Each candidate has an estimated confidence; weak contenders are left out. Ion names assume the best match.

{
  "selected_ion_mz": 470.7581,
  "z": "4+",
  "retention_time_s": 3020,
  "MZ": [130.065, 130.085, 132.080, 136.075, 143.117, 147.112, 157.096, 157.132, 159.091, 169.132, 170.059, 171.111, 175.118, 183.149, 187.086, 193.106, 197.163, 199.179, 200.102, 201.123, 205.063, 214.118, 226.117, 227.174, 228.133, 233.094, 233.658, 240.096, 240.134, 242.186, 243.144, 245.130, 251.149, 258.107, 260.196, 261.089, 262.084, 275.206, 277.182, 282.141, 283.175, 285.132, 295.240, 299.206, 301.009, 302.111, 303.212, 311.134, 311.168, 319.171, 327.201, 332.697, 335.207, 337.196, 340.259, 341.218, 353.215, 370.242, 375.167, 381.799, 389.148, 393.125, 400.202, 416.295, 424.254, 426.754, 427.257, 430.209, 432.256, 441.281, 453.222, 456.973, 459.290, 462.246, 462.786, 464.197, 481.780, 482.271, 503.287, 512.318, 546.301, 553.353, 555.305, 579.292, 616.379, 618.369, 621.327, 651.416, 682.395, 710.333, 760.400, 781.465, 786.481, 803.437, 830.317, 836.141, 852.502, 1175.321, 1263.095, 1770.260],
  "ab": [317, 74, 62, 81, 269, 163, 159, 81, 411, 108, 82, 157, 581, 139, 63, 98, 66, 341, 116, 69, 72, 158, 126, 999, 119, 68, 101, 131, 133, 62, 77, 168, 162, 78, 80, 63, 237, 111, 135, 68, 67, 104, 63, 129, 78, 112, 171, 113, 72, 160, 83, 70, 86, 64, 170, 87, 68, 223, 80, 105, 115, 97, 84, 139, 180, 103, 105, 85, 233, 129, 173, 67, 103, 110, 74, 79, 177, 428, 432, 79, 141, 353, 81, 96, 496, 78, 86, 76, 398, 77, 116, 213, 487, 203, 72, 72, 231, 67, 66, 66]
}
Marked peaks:
175.118  y1+
482.271  y8-NH3++
682.395  y5+
553.353  y4+
852.502  y7+
370.242  b3+
781.465  y6+
803.437  y14-H2O++
424.254  b4-NH3+
481.780  y8-H2O++
303.212  y2+
546.301  y9-H2O++
416.295  y3+
277.182  y4++
240.134  b2-NH3+
441.281  b4+
228.133  y5+++
389.148  internal-QME
427.257  y7++ isotope
426.754  y7++
555.305  y9++
512.318  b5+
332.697  y5-H2O++
353.215  b3-NH3+
Putative peptide: QKLAAQMEQAVEHLKR
Conf.: 99%
Other possibilities: none in contention
Modified residues: none
Formula: C80H138N26O24S
Mass error: -3.5 ppm
Intensity explained: 30%
Bonds covered: 11 of 15
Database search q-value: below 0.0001
Protein's organism: Nitrospira moscoviensis
Neutral mass: 1879.003 Da

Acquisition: Organism(s): Nitrospira moscoviensis. Conditions of this sample: run type: fraction series; strain: M-1; genome: NZ_CP011801.1; material: cells; medium: NOB mineral salts medium with nitrite; setting: membrane bioreactor, steady state; extract: soluble protein fraction, high pH reversed-phase fractionated; fraction: high pH fraction 6. Proteins were proteolysed with trypsin. The mass spectrometer was Q Exactive.